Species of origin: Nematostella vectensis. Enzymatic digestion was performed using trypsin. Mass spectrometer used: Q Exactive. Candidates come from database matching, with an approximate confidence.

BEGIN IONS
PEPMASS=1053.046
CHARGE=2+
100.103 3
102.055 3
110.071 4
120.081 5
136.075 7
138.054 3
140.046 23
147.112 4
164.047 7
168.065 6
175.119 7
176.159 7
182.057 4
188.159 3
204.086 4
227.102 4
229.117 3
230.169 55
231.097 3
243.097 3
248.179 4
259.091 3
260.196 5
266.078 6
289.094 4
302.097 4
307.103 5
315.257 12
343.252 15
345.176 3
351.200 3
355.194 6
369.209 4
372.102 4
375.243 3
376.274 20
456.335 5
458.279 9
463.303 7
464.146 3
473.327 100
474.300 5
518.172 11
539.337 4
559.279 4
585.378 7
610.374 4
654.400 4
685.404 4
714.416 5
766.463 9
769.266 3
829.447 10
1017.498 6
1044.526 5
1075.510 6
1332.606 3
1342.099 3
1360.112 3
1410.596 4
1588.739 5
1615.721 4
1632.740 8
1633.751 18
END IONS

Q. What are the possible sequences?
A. (+229.16)-LLEEDMDNGLSADPK(+229.16) [99%]

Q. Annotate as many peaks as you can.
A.
| m/z | ion |
|---|---|
| 376.274 | y1 |
| 473.327 | y2 |
| 343.252 | b1 |
| 456.335 | b2 |
| 585.378 | b3 |
| 714.416 | b4 |
| 829.447 | b5 |
| 1075.510 | b7 |
| 1632.740 | b13 |
| 1615.721 | b13-17 |
| 315.257 | a1 |
| 1044.526 | p-17^2+ |
| 102.055 | imm E |
| 230.169 | whole tag |

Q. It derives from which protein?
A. Phosphotransferase (NEMVEDRAFT_v1g9428, A7TC96), residues 12 to 26.

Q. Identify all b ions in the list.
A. b1, b2, b3, b4, b5, b7 and b13.

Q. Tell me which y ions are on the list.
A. y1 and y2.

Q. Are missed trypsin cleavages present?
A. No site was missed.